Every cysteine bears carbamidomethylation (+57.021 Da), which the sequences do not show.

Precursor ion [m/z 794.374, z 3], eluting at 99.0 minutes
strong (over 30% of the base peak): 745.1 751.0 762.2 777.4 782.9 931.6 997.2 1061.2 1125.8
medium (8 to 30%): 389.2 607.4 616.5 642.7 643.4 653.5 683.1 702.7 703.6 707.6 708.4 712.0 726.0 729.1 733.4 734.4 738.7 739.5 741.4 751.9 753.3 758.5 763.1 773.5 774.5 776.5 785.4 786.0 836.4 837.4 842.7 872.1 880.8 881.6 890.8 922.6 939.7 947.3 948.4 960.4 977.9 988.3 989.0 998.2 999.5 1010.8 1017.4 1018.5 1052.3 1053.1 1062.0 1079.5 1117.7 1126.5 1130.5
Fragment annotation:
* 1061.2 = b24(2+)
* 997.2 = b23(2+)
* 1125.8 = b25(2+)
* 931.6 = b22(2+)
* 773.5 = b19(2+)
* 708.4 = y6
* 1017.4 = b14
* 616.5 = b16(2+)
* 836.4 = y7
* 939.7 = y19(2+)
* 739.5 = y13(2+)
* 1130.5 = b15
* 389.2 = y3
* 1079.5 = y9
* 1018.5 = b14+i
Candidate sequences:
  GGFGGGAGGGDGGILTANEKSTMQEL: fairly confident, 90%
PTMs: none
Molecular formula: C98H157N29O38S
Calculated monoisotopic mass: 2380.0965 Da
Bonds covered: 12 of 25
Protein match: Keratin, type I cytoskeletal 9 (KRT9, P35527)
Protein positions: 135-160
Taxon: Homo sapiens
Observed mass: 2380.100 Da

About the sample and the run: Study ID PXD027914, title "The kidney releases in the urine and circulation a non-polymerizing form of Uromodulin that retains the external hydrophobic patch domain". The analysed material came from Homo sapiens. Experimental condition: method: Orbitrap Fusion Lumos, chymotrypsin digest, CID. Proteolytic enzyme: chymotrypsin. Note that fragmentation was by CID. MS2 resolution: low (0.5 m/z tolerance).